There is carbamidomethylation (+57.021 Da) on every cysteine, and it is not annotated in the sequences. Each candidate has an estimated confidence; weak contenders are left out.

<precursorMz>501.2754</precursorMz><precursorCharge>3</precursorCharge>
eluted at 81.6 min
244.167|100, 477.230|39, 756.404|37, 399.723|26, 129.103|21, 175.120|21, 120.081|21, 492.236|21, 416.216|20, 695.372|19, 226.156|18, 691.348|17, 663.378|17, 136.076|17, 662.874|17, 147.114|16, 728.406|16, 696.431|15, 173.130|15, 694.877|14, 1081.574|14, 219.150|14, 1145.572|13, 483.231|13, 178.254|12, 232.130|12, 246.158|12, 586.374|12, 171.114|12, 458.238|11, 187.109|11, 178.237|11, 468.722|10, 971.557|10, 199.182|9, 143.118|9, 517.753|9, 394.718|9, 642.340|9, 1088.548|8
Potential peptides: {"LGCTVM[+15.9949]KPELIPK": "99%"}
Monoisotopic mass: 1500.8044 Da
Precursor error: -0.0 ppm
Share of listed intensity explained: 42%
Backbone bonds with an ion: 7 of 12
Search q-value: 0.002
From protein: RRM domain-containing protein (nifk-1, Q22135)
Position in protein: 103-115
Protein's organism: Caenorhabditis elegans
Fragment ions:
| m/z | ion |
|---|---|
| 147.114 | y(1) |
| 244.167 | y(2) |
| 696.431 | y(6) |
| 971.557 | y(8) |
| 694.877 | y(12)²⁺ |
| 171.114 | b(2) |
| 1145.572 | b(10) |
| 129.103 | y(1)-H2O |
| 226.156 | y(2)-H2O |
| 662.874 | y(12)-CH4SO²⁺ |
| 1081.574 | b(10)-CH4SO |
| 143.118 | a(2) |
| 663.378 | y(12)-CH4SO²⁺ isotope |
| 695.372 | y(12)²⁺ isotope |

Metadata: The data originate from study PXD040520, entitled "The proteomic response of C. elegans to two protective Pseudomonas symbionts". Origin (species): Caenorhabditis elegans. Sample details: material: whole body; genotype: wild type; treatment: Pseudomonas lurida MYb11; time: 12 h post L4 (young adult); medium: peptone-free medium plates. Protein cleavage by trypsin. Fragmentation: HCD; instrument: Orbitrap Fusion Lumos.